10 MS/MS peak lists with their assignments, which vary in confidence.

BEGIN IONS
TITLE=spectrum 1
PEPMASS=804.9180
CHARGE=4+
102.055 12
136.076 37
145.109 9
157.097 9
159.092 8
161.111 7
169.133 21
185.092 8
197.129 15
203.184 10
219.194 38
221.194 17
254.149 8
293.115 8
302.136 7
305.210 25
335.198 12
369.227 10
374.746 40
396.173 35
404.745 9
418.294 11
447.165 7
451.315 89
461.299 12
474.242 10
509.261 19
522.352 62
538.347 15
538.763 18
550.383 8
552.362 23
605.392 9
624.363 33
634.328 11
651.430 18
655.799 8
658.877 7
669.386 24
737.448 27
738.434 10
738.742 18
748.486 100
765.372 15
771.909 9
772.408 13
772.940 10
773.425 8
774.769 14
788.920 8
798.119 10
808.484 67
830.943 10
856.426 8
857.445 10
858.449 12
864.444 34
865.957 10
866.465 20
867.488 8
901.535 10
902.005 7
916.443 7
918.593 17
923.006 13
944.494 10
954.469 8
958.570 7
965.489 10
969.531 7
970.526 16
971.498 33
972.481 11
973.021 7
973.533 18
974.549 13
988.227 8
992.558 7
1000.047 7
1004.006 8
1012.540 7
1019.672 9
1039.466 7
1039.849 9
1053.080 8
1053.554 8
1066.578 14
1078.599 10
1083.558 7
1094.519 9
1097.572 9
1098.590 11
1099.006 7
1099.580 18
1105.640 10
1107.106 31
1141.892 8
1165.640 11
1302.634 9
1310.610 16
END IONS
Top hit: [iTRAQ8plex]-DVDMVTETDVSDVVSNWTGIPVTK[iTRAQ8plex] at M+1 [toss-up, 60%]; or [iTRAQ8plex]-DVDMVTETDVSDVVSN[Deamidated]WTGIPVTK[iTRAQ8plex] [long shot, 30%]
Protein match: ATP-dependent clp protease ATP-binding subunit (clpC, A0A6B9XNB8); Precursor neutral mass: 3215.643 Da (M+1 peak)
Labelled peaks under the best match: [(451.315, "y1"), (552.362, "y2"), (651.430, "y3"), (748.486, "y4"), (374.746, "y4 2+"), (918.593, "y6"), (634.328, "b3"), (765.372, "b4"), (864.444, "b5"), (965.489, "b6"), (1094.519, "b7"), (1310.610, "b9"), (302.136, "int DVS"), (102.055, "E immonium"), (159.092, "W immonium"), (305.210, "cleaved tag")]

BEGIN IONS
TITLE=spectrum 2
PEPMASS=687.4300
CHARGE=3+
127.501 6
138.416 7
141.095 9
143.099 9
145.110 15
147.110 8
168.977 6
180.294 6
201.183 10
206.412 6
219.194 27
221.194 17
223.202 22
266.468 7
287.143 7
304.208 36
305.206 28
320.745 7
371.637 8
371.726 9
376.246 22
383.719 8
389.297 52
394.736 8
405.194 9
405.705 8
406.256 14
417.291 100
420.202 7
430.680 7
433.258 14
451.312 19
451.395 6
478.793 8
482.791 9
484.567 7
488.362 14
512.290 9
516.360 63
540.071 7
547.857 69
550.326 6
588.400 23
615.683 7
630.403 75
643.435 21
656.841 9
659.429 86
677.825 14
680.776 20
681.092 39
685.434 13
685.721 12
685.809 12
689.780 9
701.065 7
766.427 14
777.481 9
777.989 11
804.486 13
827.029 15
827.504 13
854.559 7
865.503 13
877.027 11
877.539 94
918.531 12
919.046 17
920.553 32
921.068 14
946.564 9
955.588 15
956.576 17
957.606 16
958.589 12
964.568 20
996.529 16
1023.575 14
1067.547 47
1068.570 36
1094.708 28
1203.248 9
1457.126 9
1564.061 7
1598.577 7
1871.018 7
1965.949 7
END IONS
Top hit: [iTRAQ8plex]-TVNFVVPNK[iTRAQ8plex]K[iTRAQ8plex] at M+2 [near certain, 99%]
Elemental formula: C74[13C]21H160N23[15N]3O23; Bonds covered: 6 of 9; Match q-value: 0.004; Protein match: Acetyl-coa carboxylase (ACC1, B7G7S4); Precursor neutral mass: 2059.268 Da (M+2 peak)
Labelled peaks: [(451.312, "y1"), (1094.708, "y4"), (547.857, "y4 2+"), (777.481, "y8 2+"), (406.256, "b1"), (766.427, "b4"), (865.503, "b5"), (964.568, "b6"), (804.486, "b9 2+"), (946.564, "b6-H2O"), (681.092, "precursor-NH3 3+"), (777.989, "y8 2+ M+1")]

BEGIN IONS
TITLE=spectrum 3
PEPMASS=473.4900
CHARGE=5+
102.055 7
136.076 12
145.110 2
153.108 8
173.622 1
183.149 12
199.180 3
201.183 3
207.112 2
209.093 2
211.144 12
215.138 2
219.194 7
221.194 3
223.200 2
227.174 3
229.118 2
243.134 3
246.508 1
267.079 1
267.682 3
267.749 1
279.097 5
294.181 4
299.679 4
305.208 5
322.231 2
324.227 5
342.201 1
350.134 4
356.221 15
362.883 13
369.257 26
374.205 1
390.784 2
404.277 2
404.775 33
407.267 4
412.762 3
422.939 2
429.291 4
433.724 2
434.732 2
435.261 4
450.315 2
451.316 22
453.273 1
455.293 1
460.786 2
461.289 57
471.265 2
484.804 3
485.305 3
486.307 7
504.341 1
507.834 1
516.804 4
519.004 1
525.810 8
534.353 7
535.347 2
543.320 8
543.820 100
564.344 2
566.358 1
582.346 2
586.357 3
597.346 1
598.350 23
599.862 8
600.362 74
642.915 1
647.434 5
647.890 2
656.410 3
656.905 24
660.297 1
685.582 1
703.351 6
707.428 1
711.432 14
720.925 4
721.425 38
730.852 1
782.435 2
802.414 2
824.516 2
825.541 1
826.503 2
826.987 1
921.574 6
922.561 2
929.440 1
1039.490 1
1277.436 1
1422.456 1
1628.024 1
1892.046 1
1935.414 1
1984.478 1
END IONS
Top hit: [iTRAQ8plex]-K[iTRAQ8plex]AYDLIEPIIM[Oxidation]K[iTRAQ8plex] at M+1 [near certain, 99%]
Elemental formula: C88[13C]21H184N23[15N]3O28S; Bonds covered: 11 of 11; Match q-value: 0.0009; Protein match: phosphogluconate dehydrogenase (NADP(+)-dependent, decarboxylating) (PTTT1_LOCUS53780, A0A8J9T7Q1); Precursor neutral mass: 2362.414 Da (M+1 peak)
Labelled peaks: [(451.316, "y1"), (598.350, "y2"), (299.679, "y2 2+"), (711.432, "y3"), (356.221, "y3 2+"), (824.516, "y4"), (412.762, "y4 2+"), (921.574, "y5"), (461.289, "y5 2+"), (525.810, "y6 2+"), (582.346, "y7 2+"), (369.257, "b1 2+"), (404.775, "b2 2+"), (486.307, "b3 2+"), (543.820, "b4 2+"), (600.362, "b5 2+"), (656.905, "b6 2+"), (721.425, "b7 2+"), (534.353, "y2-CH4SO"), (267.682, "y2-CH4SO 2+"), (647.434, "y3-CH4SO"), (429.291, "y5-CH4SO 2+"), (516.804, "y6-H2O 2+"), (183.149, "int PI-CO"), (199.180, "int LI-CO"), (211.144, "int PI"), (215.138, "int IE-CO"), (227.174, "int LI"), (229.118, "int DL"), (243.134, "int IE"), (279.097, "int YD"), (324.227, "int PII"), (342.201, "int DLI"), (350.134, "int AYD"), (102.055, "E immonium"), (136.076, "Y immonium"), (305.208, "cleaved tag")]

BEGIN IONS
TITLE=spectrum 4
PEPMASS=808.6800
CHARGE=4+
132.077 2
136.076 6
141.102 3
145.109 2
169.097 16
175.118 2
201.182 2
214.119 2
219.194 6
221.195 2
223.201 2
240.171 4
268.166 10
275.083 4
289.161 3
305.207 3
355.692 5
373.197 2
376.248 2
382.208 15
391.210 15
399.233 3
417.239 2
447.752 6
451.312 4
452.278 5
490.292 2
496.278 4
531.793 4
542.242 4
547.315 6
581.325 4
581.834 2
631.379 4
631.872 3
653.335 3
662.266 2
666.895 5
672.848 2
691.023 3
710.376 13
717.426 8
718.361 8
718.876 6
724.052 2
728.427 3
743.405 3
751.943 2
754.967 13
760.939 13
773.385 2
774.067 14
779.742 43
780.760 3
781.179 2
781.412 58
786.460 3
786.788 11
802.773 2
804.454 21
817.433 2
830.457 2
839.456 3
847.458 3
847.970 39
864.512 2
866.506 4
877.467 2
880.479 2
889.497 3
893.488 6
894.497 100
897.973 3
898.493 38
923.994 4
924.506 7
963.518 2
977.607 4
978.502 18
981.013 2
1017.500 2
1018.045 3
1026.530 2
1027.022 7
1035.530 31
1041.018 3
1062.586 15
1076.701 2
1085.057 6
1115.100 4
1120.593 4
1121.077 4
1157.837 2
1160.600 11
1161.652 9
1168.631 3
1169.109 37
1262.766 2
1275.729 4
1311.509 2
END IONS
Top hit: [iTRAQ8plex]-ANGYAIPAVNC[Carbamidomethyl]TSSSTANAVLEAGRK[iTRAQ8plex] at M+1 [near certain, 99%]
Elemental formula: C123[13C]14H228N40[15N]2O45S; Bonds covered: 20 of 25; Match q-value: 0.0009; Protein match: fructose-bisphosphate aldolase (Fba3, B7G4R3); Precursor neutral mass: 3230.691 Da (M+1 peak)
Labelled peaks: [(451.312, "y1"), (864.512, "y5"), (977.607, "y6"), (631.379, "y9 2+"), (666.895, "y10 2+"), (717.426, "y11 2+"), (760.939, "y12 2+"), (804.454, "y13 2+"), (847.970, "y14 2+"), (898.493, "y15 2+"), (978.502, "y16 2+"), (1035.530, "y17 2+"), (1085.057, "y18 2+"), (1120.593, "y19 2+"), (1169.109, "y20 2+"), (779.742, "y20 3+"), (817.433, "y21 3+"), (376.248, "b1"), (490.292, "b2"), (547.315, "b3"), (710.376, "b4"), (781.412, "b5"), (894.497, "b6"), (1062.586, "b8"), (1161.652, "b9"), (751.943, "y12-H2O 2+"), (839.456, "y14-NH3 2+"), (889.497, "y15-H2O 2+"), (1026.530, "y17-H2O 2+"), (1027.022, "y17-NH3 2+"), (1160.600, "y20-NH3 2+"), (877.467, "b6-NH3"), (866.506, "a6"), (141.102, "int PA-CO"), (169.097, "int PA"), (214.119, "int VN"), (268.166, "int PAV"), (275.083, "int NC[Carbamidomethyl]"), (382.208, "int PAVN"), (542.242, "int PAVNC[Carbamidomethyl]"), (136.076, "Y immonium")]

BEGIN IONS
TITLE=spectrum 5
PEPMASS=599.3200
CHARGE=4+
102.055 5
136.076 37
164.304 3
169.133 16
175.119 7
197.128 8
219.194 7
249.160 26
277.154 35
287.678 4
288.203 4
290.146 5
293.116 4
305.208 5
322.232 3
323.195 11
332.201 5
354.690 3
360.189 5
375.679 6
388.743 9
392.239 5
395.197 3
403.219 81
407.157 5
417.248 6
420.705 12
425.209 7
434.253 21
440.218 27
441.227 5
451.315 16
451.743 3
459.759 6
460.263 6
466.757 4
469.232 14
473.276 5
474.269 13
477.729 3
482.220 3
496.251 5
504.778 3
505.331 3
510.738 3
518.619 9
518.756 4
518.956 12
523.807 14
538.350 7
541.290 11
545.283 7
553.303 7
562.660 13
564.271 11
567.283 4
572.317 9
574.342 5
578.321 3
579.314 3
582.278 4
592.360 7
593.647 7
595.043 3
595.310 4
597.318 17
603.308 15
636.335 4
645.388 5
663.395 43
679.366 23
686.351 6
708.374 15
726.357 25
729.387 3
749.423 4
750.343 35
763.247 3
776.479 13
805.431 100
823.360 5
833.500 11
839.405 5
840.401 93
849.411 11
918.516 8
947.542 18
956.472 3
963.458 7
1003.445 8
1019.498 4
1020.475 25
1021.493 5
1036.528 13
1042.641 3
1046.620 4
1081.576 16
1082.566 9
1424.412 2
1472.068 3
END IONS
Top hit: [iTRAQ8plex]-EYENPVYIYLPPHGELR at M+1 [near certain, 99%]
Elemental formula: C105[13C]7H165N26[15N]O31; Bonds covered: 13 of 16; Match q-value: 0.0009; Protein match: Acetyl-coa carboxylase (ACC1, B7G7S4); Precursor neutral mass: 2393.251 Da (M+1 peak)
Labelled peaks: [(175.119, "y1"), (288.203, "y2"), (417.248, "y3"), (474.269, "y4"), (708.374, "y6"), (354.690, "y6 2+"), (805.431, "y7"), (403.219, "y7 2+"), (918.516, "y8"), (459.759, "y8 2+"), (1081.576, "y9"), (541.290, "y9 2+"), (679.366, "y11 2+"), (518.619, "y13 3+"), (434.253, "b1"), (597.318, "b2"), (726.357, "b3"), (840.401, "b4"), (1036.528, "b6"), (579.314, "b2-H2O"), (1019.498, "b6-NH3"), (169.133, "int PV-CO"), (197.128, "int PV"), (249.160, "int YI-CO"), (277.154, "int YI"), (360.189, "int PVY"), (407.157, "int YEN"), (440.218, "int YIY"), (473.276, "int PVYI"), (553.303, "int YIYL"), (636.335, "int PVYIY"), (749.423, "int PVYIYL"), (102.055, "E immonium"), (136.076, "Y immonium"), (460.263, "y8 2+ M+1"), (518.956, "y13 3+ M+1")]

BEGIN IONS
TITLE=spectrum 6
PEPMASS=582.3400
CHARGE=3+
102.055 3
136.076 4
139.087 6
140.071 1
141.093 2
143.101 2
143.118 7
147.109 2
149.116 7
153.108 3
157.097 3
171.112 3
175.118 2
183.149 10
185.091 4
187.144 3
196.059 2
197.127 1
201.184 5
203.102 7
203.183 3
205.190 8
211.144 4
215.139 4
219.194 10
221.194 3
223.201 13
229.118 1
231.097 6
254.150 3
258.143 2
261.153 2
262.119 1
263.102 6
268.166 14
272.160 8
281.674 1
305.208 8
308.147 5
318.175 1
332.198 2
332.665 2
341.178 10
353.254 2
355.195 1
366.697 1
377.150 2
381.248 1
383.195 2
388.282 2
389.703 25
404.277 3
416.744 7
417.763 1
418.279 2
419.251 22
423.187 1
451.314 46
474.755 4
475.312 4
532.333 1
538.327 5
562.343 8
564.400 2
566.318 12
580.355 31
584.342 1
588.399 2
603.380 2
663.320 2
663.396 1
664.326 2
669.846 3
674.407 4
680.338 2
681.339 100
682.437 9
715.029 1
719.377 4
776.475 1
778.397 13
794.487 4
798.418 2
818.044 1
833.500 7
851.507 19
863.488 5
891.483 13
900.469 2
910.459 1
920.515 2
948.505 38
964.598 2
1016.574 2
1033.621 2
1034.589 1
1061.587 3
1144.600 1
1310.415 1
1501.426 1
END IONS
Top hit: [iTRAQ8plex]-NFDPLGLTEK[iTRAQ8plex] at M+3 [near certain, 99%]
Elemental formula: C65[13C]14H128N18[15N]2O23; Bonds covered: 9 of 9; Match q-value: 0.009; Protein match: Protein fucoxanthin chlorophyll a/c protein (Lhcr13, B7G502); Precursor neutral mass: 1743.998 Da (M+3 peak)
Labelled peaks: [(451.314, "y1"), (580.355, "y2"), (794.487, "y4"), (851.507, "y5"), (964.598, "y6"), (419.251, "b1"), (566.318, "b2"), (681.339, "b3"), (778.397, "b4"), (891.483, "b5"), (948.505, "b6"), (1061.587, "b7"), (562.343, "y2-H2O"), (281.674, "y2-H2O 2+"), (663.396, "y3-H2O"), (332.198, "y3-H2O 2+"), (776.475, "y4-H2O"), (833.500, "y5-H2O"), (664.326, "b3-NH3"), (538.327, "a2"), (863.488, "a5"), (143.118, "int LG-CO"), (171.112, "int LG"), (183.149, "int PL-CO"), (187.144, "int LT-CO"), (197.127, "int LT-H2O"), (203.102, "int TE-CO"), (211.144, "int PL"), (215.139, "int LT"), (231.097, "int TE"), (254.150, "int GLT-H2O"), (263.102, "int FD"), (272.160, "int GLT"), (381.248, "int PLGL"), (102.055, "E immonium"), (305.208, "cleaved tag")]

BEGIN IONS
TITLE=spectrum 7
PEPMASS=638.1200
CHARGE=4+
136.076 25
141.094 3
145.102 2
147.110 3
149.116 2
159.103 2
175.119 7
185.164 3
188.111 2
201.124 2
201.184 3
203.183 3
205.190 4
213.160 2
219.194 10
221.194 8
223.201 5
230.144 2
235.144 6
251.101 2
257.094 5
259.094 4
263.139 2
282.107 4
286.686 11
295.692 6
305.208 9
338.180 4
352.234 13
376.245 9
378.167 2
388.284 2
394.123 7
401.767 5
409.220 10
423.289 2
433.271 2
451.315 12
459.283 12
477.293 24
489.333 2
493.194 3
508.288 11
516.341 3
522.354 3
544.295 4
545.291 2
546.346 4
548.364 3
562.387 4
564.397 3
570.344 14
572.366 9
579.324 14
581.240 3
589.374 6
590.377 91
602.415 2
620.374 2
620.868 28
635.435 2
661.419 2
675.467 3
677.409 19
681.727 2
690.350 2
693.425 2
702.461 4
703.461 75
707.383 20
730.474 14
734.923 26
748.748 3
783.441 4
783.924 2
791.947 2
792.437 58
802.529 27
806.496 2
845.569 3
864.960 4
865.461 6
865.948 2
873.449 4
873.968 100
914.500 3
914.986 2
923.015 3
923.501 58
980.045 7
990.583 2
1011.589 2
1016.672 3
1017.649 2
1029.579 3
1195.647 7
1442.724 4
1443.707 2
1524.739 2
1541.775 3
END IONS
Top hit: [iTRAQ8plex]-ATLIVYDDLTK[iTRAQ8plex]QAVAYR at M+1 [near certain, 99%]
Elemental formula: C102[13C]14H190N28[15N]2O33; Bonds covered: 16 of 16; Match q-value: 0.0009; Protein match: ATP synthase subunit alpha, chloroplastic (atpA, A0T0F1); Precursor neutral mass: 2548.451 Da (M+1 peak)
Labelled peaks: [(175.119, "y1"), (338.180, "y2"), (409.220, "y3"), (508.288, "y4"), (579.324, "y5"), (707.383, "y6"), (570.344, "y7 2+"), (620.868, "y8 2+"), (677.409, "y9 2+"), (734.923, "y10 2+"), (792.437, "y11 2+"), (873.968, "y12 2+"), (923.501, "y13 2+"), (980.045, "y14 2+"), (376.245, "b1"), (477.293, "b2"), (590.377, "b3"), (703.461, "b4"), (802.529, "b5"), (1195.647, "b8"), (690.350, "y6-NH3"), (783.924, "y11-NH3 2+"), (864.960, "y12-H2O 2+"), (865.461, "y12-NH3 2+"), (914.500, "y13-H2O 2+"), (914.986, "y13-NH3 2+"), (459.283, "b2-H2O"), (572.366, "b3-H2O"), (562.387, "a3"), (675.467, "a4"), (185.164, "int IV-CO"), (213.160, "int IV"), (235.144, "int VY-CO"), (263.139, "int VY"), (378.167, "int VYD"), (394.123, "int YDD"), (493.194, "int VYDD"), (136.076, "Y immonium")]

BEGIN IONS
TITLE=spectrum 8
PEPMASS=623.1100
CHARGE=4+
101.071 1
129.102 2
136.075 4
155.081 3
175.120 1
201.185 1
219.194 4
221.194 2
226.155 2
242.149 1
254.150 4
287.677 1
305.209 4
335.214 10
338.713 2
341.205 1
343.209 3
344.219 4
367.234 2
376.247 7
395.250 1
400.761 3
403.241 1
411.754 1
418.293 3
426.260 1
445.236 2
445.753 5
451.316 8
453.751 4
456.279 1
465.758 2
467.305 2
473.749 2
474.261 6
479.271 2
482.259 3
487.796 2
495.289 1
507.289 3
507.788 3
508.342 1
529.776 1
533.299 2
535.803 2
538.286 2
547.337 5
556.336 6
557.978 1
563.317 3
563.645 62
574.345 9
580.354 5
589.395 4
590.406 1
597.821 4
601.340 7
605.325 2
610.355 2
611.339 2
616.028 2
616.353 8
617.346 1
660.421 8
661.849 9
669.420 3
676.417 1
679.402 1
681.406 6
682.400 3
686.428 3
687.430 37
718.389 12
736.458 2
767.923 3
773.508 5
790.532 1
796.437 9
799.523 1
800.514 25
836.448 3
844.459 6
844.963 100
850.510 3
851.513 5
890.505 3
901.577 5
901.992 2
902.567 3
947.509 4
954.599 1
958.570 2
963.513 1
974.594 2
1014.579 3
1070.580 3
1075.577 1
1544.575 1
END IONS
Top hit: [iTRAQ8plex]-APTLLPGVLQENESQK[iTRAQ8plex]R at M+1 [near certain, 99%]
Elemental formula: C95[13C]14H186N30[15N]2O33; Bonds covered: 12 of 16; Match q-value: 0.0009; Protein match: Transmembrane protein (PTTT1_LOCUS18944, A0A8J9SUI1); Precursor neutral mass: 2488.411 Da (M+1 peak)
Labelled peaks: [(175.120, "y1"), (411.754, "y4 2+"), (533.299, "y6 2+"), (597.821, "y7 2+"), (661.849, "y8 2+"), (718.389, "y9 2+"), (479.271, "y9 3+"), (767.923, "y10 2+"), (796.437, "y11 2+"), (844.963, "y12 2+"), (563.645, "y12 3+"), (601.340, "y13 3+"), (376.247, "b1"), (574.345, "b3"), (687.430, "b4"), (800.514, "b5"), (954.599, "b7"), (403.241, "y4-NH3 2+"), (836.448, "y12-NH3 2+"), (556.336, "b3-H2O"), (669.420, "b4-H2O"), (155.081, "int PG"), (242.149, "int LQ"), (254.150, "int PGV"), (367.234, "int LPGV"), (495.289, "int PGVLQ"), (101.071, "Q immonium"), (305.209, "cleaved tag")]

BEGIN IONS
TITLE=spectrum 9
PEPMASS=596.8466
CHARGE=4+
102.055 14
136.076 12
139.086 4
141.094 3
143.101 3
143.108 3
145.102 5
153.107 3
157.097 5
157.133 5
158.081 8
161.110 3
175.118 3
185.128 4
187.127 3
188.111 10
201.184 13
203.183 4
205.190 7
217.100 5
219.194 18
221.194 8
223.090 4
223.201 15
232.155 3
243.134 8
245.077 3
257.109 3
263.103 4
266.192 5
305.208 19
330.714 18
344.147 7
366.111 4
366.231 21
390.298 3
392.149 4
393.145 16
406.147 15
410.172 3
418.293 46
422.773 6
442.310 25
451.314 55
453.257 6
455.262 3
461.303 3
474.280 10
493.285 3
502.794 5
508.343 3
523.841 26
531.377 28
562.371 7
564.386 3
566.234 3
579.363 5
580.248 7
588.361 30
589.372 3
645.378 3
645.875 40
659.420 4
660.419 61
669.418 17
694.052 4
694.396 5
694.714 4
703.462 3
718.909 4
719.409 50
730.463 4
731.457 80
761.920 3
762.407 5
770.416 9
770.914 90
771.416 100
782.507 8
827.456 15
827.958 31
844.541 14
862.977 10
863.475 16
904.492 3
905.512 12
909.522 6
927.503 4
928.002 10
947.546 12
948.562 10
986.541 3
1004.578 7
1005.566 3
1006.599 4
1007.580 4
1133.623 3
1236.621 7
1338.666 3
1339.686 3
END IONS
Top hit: [iTRAQ8plex]-LLEALCFDEYK[iTRAQ8plex]K[iTRAQ8plex] [near certain, 99%]
Elemental formula: C89[13C]21H178N23[15N]3O29S; Bonds covered: 11 of 11; Protein match: Uncharacterized protein (PHATRDRAFT_47811, B7G500); Precursor neutral mass: 2383.357 Da
Labelled peaks: [(451.314, "y1"), (442.310, "y2 2+"), (523.841, "y3 2+"), (588.361, "y4 2+"), (645.875, "y5 2+"), (719.409, "y6 2+"), (770.914, "y7 2+"), (827.456, "y8 2+"), (862.977, "y9 2+"), (927.503, "y10 2+"), (418.293, "b1"), (531.377, "b2"), (660.419, "b3"), (731.457, "b4"), (844.541, "b5"), (947.546, "b6"), (579.363, "y4-H2O 2+"), (762.407, "y7-NH3 2+"), (390.298, "a1"), (703.462, "a4"), (157.133, "int AL-CO"), (185.128, "int AL"), (217.100, "int LC"), (243.134, "int LE"), (245.077, "int DE"), (263.103, "int FD"), (366.111, "int CFD"), (102.055, "E immonium"), (136.076, "Y immonium"), (305.208, "cleaved tag"), (771.416, "y7 2+ M+1"), (863.475, "y9 2+ M+1")]

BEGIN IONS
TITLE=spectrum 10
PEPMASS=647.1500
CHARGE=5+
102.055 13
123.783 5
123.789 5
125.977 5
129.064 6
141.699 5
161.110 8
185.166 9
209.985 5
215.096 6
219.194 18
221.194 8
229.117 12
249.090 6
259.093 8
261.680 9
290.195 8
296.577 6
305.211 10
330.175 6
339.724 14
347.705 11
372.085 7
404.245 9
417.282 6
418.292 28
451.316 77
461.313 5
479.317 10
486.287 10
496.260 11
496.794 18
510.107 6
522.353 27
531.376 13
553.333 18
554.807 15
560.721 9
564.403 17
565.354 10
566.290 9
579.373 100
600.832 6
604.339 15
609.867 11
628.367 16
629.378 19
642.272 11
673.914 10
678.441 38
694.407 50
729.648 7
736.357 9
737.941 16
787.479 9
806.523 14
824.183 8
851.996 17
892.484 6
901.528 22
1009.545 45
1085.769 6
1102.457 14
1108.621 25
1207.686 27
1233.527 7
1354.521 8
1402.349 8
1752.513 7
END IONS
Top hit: [iTRAQ8plex]-LFEISDVVLPDSENVM[Oxidation]TETIVGAK[iTRAQ8plex] at M+1 [toss-up, 50%]; or [iTRAQ8plex]-LFEISDVVLPDSEN[Deamidated]VM[Oxidation]TETIVGAK[iTRAQ8plex] [long shot, 35%]
Protein match: phenylalanine--tRNA ligase (PHATRDRAFT_27709, B7G0G3); Precursor neutral mass: 3230.714 Da (M+1 peak)
Labelled peaks under the best match: [(451.316, "y1"), (522.353, "y2"), (261.680, "y2 2+"), (579.373, "y3"), (678.441, "y4"), (339.724, "y4 2+"), (418.292, "b1"), (694.407, "b3"), (1009.545, "b6"), (1108.621, "b7"), (1207.686, "b8"), (129.064, "int GA"), (249.090, "int M[Oxidation]T"), (642.272, "int PDSENV"), (102.055, "E immonium"), (305.211, "cleaved tag")]

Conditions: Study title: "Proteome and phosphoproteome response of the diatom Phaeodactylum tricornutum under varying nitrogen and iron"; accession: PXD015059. Origin (species): Phaeodactylum tricornutum. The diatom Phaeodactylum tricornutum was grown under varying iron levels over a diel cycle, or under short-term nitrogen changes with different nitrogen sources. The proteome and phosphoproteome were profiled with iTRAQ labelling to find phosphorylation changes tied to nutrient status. Trypsin digestion, iTRAQ 8-plex labelling, fractionation, IMAC phosphopeptide enrichment for phospho runs, LC-MS/MS on LTQ Orbitrap Velos or Velos Pro. Cleaved with trypsin. The mass spectrometer used for acquisition was LTQ Orbitrap Velos.